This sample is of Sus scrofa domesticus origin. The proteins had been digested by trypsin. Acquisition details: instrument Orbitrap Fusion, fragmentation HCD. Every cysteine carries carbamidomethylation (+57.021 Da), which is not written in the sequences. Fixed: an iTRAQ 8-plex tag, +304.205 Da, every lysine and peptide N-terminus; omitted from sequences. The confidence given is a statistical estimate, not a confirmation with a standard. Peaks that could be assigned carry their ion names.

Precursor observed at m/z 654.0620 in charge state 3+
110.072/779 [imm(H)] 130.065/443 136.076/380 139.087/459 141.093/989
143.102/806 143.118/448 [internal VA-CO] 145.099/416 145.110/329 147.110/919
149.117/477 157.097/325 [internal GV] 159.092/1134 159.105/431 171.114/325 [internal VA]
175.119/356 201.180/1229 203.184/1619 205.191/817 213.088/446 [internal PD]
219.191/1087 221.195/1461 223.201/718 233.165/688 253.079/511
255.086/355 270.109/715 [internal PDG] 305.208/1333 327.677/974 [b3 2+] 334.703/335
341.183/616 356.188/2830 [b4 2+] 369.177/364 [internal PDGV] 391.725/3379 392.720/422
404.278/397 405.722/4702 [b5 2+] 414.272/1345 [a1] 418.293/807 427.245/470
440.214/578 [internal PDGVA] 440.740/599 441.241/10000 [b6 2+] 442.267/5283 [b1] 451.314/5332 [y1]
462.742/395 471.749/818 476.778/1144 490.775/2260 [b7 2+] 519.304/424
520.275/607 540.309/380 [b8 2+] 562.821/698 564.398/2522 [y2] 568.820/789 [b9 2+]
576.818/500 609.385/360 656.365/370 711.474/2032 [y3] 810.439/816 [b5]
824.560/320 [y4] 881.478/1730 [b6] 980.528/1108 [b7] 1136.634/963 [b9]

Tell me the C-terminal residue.
That is lysine (K).

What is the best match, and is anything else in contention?
HPDGVAVVGIFLK
Match confidence: secure, 99%

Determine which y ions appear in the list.
y1, y2, y3 and y4.

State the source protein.
Carbonic anhydrase 3 (CA3, Q5S1S4), residues 136 to 148; the same sequence is also encoded elsewhere (other genes: 10).